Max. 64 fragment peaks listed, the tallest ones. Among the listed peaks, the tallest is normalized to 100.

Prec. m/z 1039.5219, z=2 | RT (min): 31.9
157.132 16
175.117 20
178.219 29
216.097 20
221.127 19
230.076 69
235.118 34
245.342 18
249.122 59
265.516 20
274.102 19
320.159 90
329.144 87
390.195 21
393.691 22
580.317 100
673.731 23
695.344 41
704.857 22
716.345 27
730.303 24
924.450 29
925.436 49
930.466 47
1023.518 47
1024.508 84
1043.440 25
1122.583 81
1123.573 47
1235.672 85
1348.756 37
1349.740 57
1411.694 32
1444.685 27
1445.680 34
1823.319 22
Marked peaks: 175.117 [y1+], 230.076 [b2+], 274.102 [internal ADS], 329.144 [b3+], 580.317 [y5+], 730.303 [b7+], 924.450 [y8+], 1023.518 [y9+], 1122.583 [y10+], 1235.672 [y11+], 1348.756 [y12+]
Candidates:
1) NDVADSQILVVTENGYGKR [99%]
Chemical formula: C88H144N26O32
Calculated mass: 2077.0440 Da
Matched intensity: 40%
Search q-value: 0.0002
Protein: DNA gyrase subunit A (gyrA, A5FGR8)
Order taken from the database: N1-D2, A4-Q7, T12-N14, G15-K18

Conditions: The sample under study is from Flavobacterium johnsoniae UW101. Recorded for this sample: strain: UW101; material: soluble fraction; extract: SDS-PAGE gel bands, trypsin digest. The protein sample was treated with trypsin for digestion. The measurements were made on Orbitrap Fusion Lumos.